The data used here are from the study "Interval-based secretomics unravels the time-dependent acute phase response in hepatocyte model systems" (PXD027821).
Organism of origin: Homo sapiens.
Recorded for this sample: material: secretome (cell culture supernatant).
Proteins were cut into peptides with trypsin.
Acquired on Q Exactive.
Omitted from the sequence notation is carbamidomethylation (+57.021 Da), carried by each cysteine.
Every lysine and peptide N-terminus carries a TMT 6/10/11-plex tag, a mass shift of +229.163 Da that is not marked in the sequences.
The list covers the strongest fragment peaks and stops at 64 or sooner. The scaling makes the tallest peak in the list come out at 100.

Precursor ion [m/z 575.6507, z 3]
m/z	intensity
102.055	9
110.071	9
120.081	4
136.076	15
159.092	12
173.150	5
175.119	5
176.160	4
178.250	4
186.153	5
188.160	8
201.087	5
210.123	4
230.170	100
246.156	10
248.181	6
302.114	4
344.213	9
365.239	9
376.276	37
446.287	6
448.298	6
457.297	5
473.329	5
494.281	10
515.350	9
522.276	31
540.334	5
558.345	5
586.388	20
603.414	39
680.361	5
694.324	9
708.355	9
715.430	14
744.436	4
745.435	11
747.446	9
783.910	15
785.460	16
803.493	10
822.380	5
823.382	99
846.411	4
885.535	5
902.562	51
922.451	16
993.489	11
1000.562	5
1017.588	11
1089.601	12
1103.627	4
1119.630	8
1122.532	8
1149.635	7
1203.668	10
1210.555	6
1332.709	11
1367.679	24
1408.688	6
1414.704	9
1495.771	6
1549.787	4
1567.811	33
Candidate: YEWDVAEARK - 99%
Mods: only the fixed ones; Precursor mass error: +0.2 ppm; Explained intensity: 66%; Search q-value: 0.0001; From protein: Elongation factor 2 (EEF2, P13639); Protein positions: 639-648; Measured neutral mass: 1723.930 Da
Assigned peaks:
102.055	9	immonium E
110.071	9	?
120.081	4	?
136.076	15	immonium Y
159.092	12	immonium W
173.150	5	?
175.119	5	?
176.160	4	?
178.250	4	?
186.153	5	?
188.160	8	?
201.087	5	internal AE
210.123	4	?
230.170	100	tag ion
246.156	10	?
248.181	6	?
302.114	4	internal WD
344.213	9	?
365.239	9	a1+
376.276	37	y1+
446.287	6	?
448.298	6	?
457.297	5	?
473.329	5	?
494.281	10	a2+
515.350	9	y2-NH3+
522.276	31	b2+
540.334	5	?
558.345	5	?
586.388	20	y3-NH3+
603.414	39	y3+
680.361	5	a3+
694.324	9	?
708.355	9	b3+
715.430	14	y4-NH3+
744.436	4	?
745.435	11	?
747.446	9	?
783.910	15	?
785.460	16	?
803.493	10	y5+
822.380	5	?
823.382	99	b4+
846.411	4	?
885.535	5	y6-NH3+
902.562	51	y6+
922.451	16	b5+
993.489	11	b6+
1000.562	5	y7-NH3+
1017.588	11	y7+
1089.601	12	?
1103.627	4	?
1119.630	8	?
1122.532	8	b7+
1149.635	7	?
1203.668	10	y8+
1210.555	6	?
1332.709	11	y9+
1367.679	24	?
1408.688	6	?
1414.704	9	?
1495.771	6	?
1549.787	4	?
1567.811	33	?